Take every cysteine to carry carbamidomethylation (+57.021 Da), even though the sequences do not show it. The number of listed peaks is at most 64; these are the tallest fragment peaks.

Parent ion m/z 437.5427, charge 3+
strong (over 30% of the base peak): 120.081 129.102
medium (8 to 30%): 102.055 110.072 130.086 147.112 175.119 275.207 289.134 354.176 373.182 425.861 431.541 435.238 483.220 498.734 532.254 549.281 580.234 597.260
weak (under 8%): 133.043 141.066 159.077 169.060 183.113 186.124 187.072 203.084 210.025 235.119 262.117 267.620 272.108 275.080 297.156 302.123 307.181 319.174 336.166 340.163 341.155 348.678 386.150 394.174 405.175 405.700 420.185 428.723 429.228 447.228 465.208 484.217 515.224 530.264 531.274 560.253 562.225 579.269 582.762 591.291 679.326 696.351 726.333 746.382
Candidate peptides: {"EGKGENFNCKK": "near certain"}
Elemental formula: C54H87N17O19S
Intensity explained: 71%
Taxon: Mus musculus
Residues whose order the peaks leave open: G4-E5
Explained peaks:
imm F	120.081
y1-H2O	129.102
p-H2O+++	431.541
y4	549.281
y1	147.112
y3	435.238
b5-H2O	483.220
b6-H2O	597.260
y4-NH3	532.254
y1-NH3	130.086
a1	102.055
b4-H2O	354.176
y8++	498.734
y2	275.207
int(CK)	289.134
int(NC)	275.080
y5-NH3++	340.163
y10++	591.291
y5	696.351
y5++	348.678
int(GK)	186.124
imm C(cam)	133.043
a2	159.077
y6++	405.700
b10++	582.762
b2-H2O	169.060
y5-NH3	679.326
y4-H2O	531.274
b3-H2O	297.156
b2	187.072
int(NF)	262.117

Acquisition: Organism(s): Mus musculus. Experimental condition: genotype: wild type; material: intestine; extract: integral membrane fraction (carbonate-extracted); time: adult. The protease here was trypsin.